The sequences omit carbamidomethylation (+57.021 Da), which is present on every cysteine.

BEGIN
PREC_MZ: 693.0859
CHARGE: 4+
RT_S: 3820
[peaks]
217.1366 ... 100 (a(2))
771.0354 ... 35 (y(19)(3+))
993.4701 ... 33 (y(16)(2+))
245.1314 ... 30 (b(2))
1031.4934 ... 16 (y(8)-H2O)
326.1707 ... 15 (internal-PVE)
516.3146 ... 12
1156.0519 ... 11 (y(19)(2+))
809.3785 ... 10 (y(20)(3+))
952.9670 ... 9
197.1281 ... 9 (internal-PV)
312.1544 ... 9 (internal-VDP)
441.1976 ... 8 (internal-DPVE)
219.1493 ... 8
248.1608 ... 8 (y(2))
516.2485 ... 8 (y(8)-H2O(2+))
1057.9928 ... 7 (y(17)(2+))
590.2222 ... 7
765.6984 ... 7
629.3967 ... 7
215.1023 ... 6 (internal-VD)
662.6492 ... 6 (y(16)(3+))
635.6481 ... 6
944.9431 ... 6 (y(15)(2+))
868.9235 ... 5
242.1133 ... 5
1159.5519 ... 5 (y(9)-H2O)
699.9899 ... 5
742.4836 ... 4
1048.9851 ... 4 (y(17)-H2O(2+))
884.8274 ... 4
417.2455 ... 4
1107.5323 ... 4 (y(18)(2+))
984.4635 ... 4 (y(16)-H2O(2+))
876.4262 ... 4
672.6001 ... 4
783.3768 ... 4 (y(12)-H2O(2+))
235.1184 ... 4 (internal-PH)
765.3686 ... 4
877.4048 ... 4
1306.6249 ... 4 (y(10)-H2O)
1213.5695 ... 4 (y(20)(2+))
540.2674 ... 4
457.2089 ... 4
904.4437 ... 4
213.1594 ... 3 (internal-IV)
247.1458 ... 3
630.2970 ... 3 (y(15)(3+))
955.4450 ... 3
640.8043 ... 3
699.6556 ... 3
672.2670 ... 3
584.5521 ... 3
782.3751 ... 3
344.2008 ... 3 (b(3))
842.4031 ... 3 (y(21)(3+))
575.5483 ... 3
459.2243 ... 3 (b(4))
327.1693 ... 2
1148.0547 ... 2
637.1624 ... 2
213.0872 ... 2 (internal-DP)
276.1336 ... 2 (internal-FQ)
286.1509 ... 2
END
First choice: MIVDPVEPHGE[-18.0106]MKFQW[+15.9949]DLNAWTK (confidence 15%); or MIVDPVEPHGE[-18.0106]MKFQWDLNAW[+15.9949]TK (confidence 15%); or MIVDPVEPHGEM[+15.9949]KFQWD[-18.0106]LNAWTK (confidence 10%)
The peaks do not settle the modification site.
Precursor neutral mass: 2768.314 Da

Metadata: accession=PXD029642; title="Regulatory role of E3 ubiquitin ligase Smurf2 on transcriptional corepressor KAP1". Material from Homo sapiens was analysed. Sample details: strain: HEK293T; material: cells; genotype: FLAG-KAP1 overexpression. Protein cleavage by trypsin. Acquisition details: instrument Q Exactive, fragmentation HCD.